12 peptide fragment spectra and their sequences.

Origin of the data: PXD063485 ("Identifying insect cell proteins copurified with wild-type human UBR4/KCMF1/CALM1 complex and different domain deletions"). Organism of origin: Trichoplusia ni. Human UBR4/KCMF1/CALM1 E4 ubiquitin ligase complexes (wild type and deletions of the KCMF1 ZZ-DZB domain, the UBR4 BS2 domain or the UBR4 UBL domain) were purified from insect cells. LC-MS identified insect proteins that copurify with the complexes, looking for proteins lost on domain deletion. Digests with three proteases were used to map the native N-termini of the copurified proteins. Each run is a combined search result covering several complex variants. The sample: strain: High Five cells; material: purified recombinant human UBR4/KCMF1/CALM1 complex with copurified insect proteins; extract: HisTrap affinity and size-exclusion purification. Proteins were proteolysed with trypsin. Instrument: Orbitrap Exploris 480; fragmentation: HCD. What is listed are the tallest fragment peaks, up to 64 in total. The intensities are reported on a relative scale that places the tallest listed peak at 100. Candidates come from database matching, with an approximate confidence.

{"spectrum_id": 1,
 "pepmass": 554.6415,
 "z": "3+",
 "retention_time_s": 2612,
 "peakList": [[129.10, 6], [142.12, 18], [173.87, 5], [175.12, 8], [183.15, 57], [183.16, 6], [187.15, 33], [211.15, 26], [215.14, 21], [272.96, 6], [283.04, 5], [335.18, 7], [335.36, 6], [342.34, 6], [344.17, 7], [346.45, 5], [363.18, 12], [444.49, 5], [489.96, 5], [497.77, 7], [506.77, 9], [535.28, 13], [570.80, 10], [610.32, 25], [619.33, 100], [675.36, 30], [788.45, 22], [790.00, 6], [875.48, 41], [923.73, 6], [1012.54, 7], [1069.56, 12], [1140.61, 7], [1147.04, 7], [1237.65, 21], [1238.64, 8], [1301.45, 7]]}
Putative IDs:
1. ITPLPAGHSLGGTVWR (prob. 99%)
Modified residues: none
Precursor mass error: -1.4 ppm
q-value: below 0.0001
What each peak is:
175.12 y1 +R
675.36 y6
788.45 y7 +L
875.48 y8 +S
1012.54 y9 +H
506.77 y9++
1069.56 y10 +G
535.28 y10++
570.80 y11++ +A
1237.65 y12 +P
619.33 y12++
215.14 b2 +IT
344.17 y2-NH3
497.77 y9-H2O++
610.32 y12-H2O++
187.15 a2
183.15 int. PL-CO
211.15 int. PL
363.18 int. PAGH

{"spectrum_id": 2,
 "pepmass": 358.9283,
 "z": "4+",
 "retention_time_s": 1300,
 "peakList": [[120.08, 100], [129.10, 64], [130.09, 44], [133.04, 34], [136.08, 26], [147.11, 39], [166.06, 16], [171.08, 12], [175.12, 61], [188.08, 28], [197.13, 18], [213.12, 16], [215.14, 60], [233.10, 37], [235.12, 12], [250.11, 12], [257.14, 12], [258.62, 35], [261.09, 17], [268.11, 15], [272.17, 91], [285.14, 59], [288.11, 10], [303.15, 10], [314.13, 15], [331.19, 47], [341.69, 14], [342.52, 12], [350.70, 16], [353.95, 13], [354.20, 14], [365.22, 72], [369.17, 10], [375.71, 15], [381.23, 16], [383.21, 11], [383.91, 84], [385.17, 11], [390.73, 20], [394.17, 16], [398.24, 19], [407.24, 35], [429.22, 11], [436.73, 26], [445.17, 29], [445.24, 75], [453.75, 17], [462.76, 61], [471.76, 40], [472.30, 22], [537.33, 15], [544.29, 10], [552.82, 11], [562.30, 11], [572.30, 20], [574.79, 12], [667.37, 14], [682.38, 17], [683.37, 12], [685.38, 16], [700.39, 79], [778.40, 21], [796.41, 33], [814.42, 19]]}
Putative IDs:
1. FHC[Carbamidomethyl]VC[Carbamidomethyl]TRPTVR (prob. 99%)
Modified residues: carbamidomethylation on C3 and carbamidomethylation on C5
Precursor mass error: -1.6 ppm
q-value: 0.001
What each peak is:
175.12 y1 +R
365.22 y6++
445.24 y7++ +C[Carbamidomethyl]
574.79 y9++ +C[Carbamidomethyl]V
285.14 b2 +FH
445.17 b3 +C[Carbamidomethyl]
436.73 y7-NH3++
257.14 a2
120.08 immonium F
133.04 immonium C(cam)

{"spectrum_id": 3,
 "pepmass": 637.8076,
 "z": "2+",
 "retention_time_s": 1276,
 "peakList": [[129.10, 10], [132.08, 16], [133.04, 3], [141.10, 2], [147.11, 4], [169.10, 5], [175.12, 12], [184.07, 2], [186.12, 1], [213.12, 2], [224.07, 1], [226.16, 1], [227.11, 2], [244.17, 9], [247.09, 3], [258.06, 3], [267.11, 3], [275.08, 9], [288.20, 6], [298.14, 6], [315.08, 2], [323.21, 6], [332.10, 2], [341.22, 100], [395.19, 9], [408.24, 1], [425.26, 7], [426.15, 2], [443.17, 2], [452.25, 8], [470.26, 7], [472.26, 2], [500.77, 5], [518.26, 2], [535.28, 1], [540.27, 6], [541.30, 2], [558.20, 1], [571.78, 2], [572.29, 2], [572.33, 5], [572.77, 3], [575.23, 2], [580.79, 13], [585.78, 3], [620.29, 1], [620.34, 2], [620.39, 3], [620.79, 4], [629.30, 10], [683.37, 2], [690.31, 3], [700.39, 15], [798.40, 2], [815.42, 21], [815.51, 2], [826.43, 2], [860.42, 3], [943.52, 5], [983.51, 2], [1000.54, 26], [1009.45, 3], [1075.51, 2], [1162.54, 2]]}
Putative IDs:
1. NC[Carbamidomethyl]GKDQFHIR (prob. 99%)
Modified residues: carbamidomethylation on C2
Precursor mass error: +1.6 ppm
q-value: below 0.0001
What each peak is:
175.12 y1 +R
288.20 y2 +I
425.26 y3 +H
572.33 y4 +F
700.39 y5 +Q
815.42 y6 +D
943.52 y7 +K
472.26 y7++
1000.54 y8 +G
500.77 y8++
580.79 y9++ +C[Carbamidomethyl]
275.08 b2 +NC[Carbamidomethyl]
332.10 b3 +G
575.23 b5 +KD
408.24 y3-NH3
683.37 y5-NH3
798.40 y6-NH3
983.51 y8-NH3
571.78 y9-H2O++
258.06 b2-NH3
315.08 b3-NH3
443.17 b4-NH3
558.20 b5-NH3
247.09 a2
629.30 p-NH3++
133.04 immonium C(cam)
572.29 y9-H2O++ 13C

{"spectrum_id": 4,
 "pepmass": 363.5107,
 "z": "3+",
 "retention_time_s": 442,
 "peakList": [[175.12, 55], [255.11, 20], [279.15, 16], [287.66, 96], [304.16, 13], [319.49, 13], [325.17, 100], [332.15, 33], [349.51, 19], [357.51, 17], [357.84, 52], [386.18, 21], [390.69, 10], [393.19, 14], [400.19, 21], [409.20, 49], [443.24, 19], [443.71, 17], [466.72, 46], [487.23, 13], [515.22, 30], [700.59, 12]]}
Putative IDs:
1. DRNENRER (prob. 99%)
Modified residues: none
Precursor mass error: -1.5 ppm
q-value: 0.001
What each peak is:
175.12 y1 +R
304.16 y2 +E
287.66 y4++ +NR
409.20 y6++ +NE
325.17 y7+++ +R
386.18 b3 +DRN
515.22 b4 +E
393.19 b6++ +NR
443.24 y3-NH3
279.15 y4-NH3++
400.19 y6-H2O++
255.11 b2-NH3
487.23 a4
357.51 p-H2O+++
357.84 p-NH3+++

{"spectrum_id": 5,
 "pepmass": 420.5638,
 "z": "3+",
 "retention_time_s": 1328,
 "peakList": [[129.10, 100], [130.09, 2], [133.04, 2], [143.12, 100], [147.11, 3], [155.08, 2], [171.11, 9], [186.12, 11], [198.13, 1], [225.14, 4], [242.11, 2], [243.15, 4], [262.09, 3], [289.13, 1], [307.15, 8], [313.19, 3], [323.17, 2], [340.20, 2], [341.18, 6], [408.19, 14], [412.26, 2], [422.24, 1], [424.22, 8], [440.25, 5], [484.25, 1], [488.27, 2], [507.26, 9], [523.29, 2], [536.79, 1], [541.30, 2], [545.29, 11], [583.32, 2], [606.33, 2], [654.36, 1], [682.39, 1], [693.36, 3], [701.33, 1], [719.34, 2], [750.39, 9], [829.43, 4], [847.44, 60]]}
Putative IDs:
1. GIGGKPGSVVTC[Carbamidomethyl]K (prob. 99%)
Modified residues: carbamidomethylation on C12
Precursor mass error: -0.6 ppm
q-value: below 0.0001
What each peak is:
147.11 y1 +K
307.15 y2 +C[Carbamidomethyl]
408.19 y3 +T
507.26 y4 +V
606.33 y5 +V
693.36 y6 +S
750.39 y7 +G
847.44 y8 +P
424.22 y8++
488.27 y9++ +K
545.29 y11++ +GG
171.11 b2 +GI
654.36 b8
129.10 y1-H2O
130.09 y1-NH3
289.13 y2-H2O
829.43 y8-H2O
198.13 b5-H2O++
143.12 a2
155.08 int. PG
186.12 int. GK
242.11 int. PGS
243.15 int. GGK
262.09 int. TC[Carbamidomethyl]
340.20 int. GGKP
341.18 int. PGSV
440.25 int. PGSVV
541.30 int. PGSVVT
133.04 immonium C(cam)

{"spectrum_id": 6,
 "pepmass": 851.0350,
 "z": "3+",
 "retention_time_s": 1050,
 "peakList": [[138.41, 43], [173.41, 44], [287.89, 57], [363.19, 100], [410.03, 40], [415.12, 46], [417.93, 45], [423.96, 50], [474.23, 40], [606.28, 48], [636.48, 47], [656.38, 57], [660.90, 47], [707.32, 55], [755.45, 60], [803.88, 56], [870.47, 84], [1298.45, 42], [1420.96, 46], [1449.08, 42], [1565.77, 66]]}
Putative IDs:
1. IRKEEVDEEEDDNNETNESEK (prob. 90%)
Modified residues: none
Precursor mass error: -0.4 ppm
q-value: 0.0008
What each peak is:
363.19 y3 +SEK
606.28 y5 +NE
707.32 y6 +T
656.38 b5
755.45 b6 +V
870.47 b7 +D

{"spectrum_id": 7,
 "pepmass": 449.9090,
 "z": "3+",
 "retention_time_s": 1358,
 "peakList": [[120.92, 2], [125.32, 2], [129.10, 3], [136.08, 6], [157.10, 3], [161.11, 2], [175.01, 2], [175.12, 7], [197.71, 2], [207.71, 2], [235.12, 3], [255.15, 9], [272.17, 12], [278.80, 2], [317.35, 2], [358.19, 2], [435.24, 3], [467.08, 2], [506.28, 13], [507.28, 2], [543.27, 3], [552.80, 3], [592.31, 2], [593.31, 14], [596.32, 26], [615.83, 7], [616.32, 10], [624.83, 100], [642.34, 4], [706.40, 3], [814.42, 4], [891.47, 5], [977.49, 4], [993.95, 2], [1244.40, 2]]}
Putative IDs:
1. VGSGRGQISAYPR (prob. 99%)
Modified residues: none
Precursor mass error: -0.2 ppm
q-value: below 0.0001
What each peak is:
175.12 y1 +R
272.17 y2 +P
435.24 y3 +Y
593.31 y5 +SA
706.40 y6 +I
891.47 y8 +GQ
552.80 y10++ +GR
596.32 y11++ +S
624.83 y12++ +G
157.10 b2 +VG
642.34 b7
255.15 y2-NH3
615.83 y12-H2O++
616.32 y12-NH3++
129.10 a2
358.19 int. GSGR
136.08 immonium Y

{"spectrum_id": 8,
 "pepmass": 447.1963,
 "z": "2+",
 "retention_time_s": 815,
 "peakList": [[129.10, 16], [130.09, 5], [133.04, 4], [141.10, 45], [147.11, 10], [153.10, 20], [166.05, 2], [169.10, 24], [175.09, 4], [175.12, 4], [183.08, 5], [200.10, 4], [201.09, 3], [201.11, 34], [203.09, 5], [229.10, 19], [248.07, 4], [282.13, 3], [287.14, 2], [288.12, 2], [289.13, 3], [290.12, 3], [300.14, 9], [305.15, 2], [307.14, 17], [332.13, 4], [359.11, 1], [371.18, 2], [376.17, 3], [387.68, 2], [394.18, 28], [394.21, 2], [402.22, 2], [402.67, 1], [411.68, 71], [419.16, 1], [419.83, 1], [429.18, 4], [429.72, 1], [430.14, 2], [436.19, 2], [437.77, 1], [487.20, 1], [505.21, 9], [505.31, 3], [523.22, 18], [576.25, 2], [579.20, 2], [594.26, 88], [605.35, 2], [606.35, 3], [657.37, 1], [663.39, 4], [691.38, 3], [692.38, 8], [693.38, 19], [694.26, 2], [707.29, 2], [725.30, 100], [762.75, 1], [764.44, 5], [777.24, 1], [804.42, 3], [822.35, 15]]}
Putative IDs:
1. APMAESC[Carbamidomethyl]K (prob. 99%)
Modified residues: carbamidomethylation on C7
Precursor mass error: -0.3 ppm
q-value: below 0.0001
What each peak is:
147.11 y1 +K
307.14 y2 +C[Carbamidomethyl]
394.18 y3 +S
523.22 y4 +E
594.26 y5 +A
725.30 y6 +M
822.35 y7 +P
411.68 y7++
169.10 b2 +AP
300.14 b3 +M
371.18 b4 +A
129.10 y1-H2O
130.09 y1-NH3
289.13 y2-H2O
290.12 y2-NH3
376.17 y3-H2O
505.21 y4-H2O
576.25 y5-H2O
707.29 y6-H2O
402.67 y7-H2O++
282.13 b3-H2O
141.10 a2
175.09 int. MA-CO
183.08 int. AE-H2O
201.09 int. AE
201.11 int. PM-CO
203.09 int. MA
229.10 int. PM
248.07 int. SC[Carbamidomethyl]
288.12 int. AES
332.13 int. MAE
419.16 int. MAES
429.18 int. PMAE
133.04 immonium C(cam)

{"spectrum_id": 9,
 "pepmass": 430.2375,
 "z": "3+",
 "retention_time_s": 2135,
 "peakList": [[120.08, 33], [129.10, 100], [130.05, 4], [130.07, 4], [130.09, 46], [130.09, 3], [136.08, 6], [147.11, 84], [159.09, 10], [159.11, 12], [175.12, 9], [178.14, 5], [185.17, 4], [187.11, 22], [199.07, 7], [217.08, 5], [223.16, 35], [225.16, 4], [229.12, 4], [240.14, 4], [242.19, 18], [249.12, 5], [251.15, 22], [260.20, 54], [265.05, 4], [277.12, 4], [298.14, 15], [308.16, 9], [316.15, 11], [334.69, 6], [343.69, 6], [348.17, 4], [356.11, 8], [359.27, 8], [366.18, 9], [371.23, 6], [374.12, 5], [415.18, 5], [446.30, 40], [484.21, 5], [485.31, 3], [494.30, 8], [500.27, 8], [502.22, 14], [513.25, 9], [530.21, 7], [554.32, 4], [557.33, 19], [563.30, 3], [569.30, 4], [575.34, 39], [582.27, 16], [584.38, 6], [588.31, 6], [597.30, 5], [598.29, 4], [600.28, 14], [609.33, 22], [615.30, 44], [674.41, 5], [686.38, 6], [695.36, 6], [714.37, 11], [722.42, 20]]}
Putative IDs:
1. LKEEDVESVLK (prob. 99%)
Modified residues: none
Precursor mass error: -1.2 ppm
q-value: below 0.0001
What each peak is:
147.11 y1 +K
260.20 y2 +L
359.27 y3 +V
446.30 y4 +S
575.34 y5 +E
674.41 y6 +V
588.31 y10++
242.19 b2 +LK
371.23 b3 +E
500.27 b4 +E
615.30 b5 +D
308.16 b5++
714.37 b6 +V
129.10 y1-H2O
130.09 y1-NH3
557.33 y5-H2O
225.16 b2-NH3
597.30 b5-H2O
686.38 a6
159.11 int. SV-CO
187.11 int. SV
199.07 int. ES-H2O
217.08 int. ES
229.12 int. VE
298.14 int. VES-H2O
316.15 int. VES
356.11 int. EED-H2O
374.12 int. EED
502.22 int. KEED

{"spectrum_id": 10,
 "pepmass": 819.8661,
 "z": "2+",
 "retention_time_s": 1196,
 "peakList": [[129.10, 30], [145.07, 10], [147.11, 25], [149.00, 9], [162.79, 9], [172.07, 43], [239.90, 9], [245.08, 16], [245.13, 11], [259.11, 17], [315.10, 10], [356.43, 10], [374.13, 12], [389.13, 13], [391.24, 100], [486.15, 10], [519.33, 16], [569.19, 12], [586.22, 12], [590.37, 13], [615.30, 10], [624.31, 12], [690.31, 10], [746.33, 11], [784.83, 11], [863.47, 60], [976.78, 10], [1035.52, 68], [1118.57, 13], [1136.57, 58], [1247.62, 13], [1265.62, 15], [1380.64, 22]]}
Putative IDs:
1. NGSDETGDGSEAKPFK (prob. 99%)
Modified residues: none
Precursor mass error: +0.5 ppm
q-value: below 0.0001
What each peak is:
147.11 y1 +K
391.24 y3 +PF
519.33 y4 +K
590.37 y5 +A
863.47 y8 +GSE
1035.52 y10 +GD
1136.57 y11 +T
1265.62 y12 +E
1380.64 y13 +D
172.07 b2 +NG
259.11 b3 +S
374.13 b4 +D
129.10 y1-H2O
1118.57 y11-H2O
1247.62 y12-H2O
624.31 y12-H2O++
486.15 b5-NH3
586.22 b6-H2O
245.08 int. DE
245.13 int. PF
389.13 int. GSDE

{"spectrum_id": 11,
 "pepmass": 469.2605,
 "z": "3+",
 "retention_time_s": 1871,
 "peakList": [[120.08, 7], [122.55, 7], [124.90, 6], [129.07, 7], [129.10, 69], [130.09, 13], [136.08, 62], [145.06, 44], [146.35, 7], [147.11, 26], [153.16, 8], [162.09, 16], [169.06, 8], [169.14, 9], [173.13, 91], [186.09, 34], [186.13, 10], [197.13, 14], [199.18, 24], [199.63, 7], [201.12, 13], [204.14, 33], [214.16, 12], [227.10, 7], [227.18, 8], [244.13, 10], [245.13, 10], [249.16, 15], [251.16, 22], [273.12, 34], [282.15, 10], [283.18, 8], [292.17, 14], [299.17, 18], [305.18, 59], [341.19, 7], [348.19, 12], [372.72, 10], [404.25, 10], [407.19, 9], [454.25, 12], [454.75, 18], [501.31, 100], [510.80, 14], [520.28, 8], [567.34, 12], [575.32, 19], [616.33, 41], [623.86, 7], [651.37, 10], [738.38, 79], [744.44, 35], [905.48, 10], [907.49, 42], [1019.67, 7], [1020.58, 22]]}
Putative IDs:
1. SGQILYKDPVTGK (prob. 99%)
Modified residues: none
Precursor mass error: -1.1 ppm
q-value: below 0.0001
What each peak is:
147.11 y1 +K
204.14 y2 +G
305.18 y3 +T
404.25 y4 +V
501.31 y5 +P
251.16 y5++
616.33 y6 +D
744.44 y7 +K
372.72 y7++
907.49 y8 +Y
454.25 y8++
1020.58 y9 +L
510.80 y9++
567.34 y10++ +I
145.06 b2 +SG
273.12 b3 +Q
905.48 b8
129.10 y1-H2O
130.09 y1-NH3
186.13 y2-H2O
651.37 y12-NH3++
245.13 a3
169.14 int. PV-CO
173.13 int. VT-CO
186.09 int. GQ
197.13 int. PV
199.18 int. IL-CO
201.12 int. VT
227.18 int. IL
244.13 int. KD
292.17 int. YK
299.17 int. GQI
341.19 int. KDP
407.19 int. YKD
520.28 int. LYKD
136.08 immonium Y

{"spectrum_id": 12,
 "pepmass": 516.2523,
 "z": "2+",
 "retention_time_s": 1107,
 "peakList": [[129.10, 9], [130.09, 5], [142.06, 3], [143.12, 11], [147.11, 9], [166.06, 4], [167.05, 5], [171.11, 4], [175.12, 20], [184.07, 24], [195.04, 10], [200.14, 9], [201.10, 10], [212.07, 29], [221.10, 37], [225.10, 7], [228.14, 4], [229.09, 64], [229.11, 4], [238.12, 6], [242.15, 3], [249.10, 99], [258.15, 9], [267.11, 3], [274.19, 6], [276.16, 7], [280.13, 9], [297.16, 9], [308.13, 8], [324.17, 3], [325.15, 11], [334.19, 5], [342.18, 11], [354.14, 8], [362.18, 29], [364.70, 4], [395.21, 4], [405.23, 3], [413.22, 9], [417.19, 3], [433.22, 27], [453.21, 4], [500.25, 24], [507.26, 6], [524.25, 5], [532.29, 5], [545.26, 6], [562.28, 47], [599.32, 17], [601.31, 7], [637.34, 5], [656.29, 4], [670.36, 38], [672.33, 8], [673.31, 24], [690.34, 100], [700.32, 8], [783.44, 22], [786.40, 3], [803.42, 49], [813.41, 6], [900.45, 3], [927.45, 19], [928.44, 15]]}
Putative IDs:
1. NNIQQC[Carbamidomethyl]VR (prob. 90%)
Modified residues: carbamidomethylation on C6
Precursor mass error: -7.5 ppm
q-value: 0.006
What each peak is:
175.12 y1 +R
274.19 y2 +V
562.28 y4 +QC[Carbamidomethyl]
690.34 y5 +Q
803.42 y6 +I
229.09 b2 +NN
342.18 b3 +I
417.19 y3-NH3
545.26 y4-NH3
673.31 y5-NH3
786.40 y6-NH3
212.07 b2-NH3
324.17 b3-H2O
325.15 b3-NH3
453.21 b4-NH3
201.10 a2
200.14 int. NI-CO
228.14 int. NI
242.15 int. IQ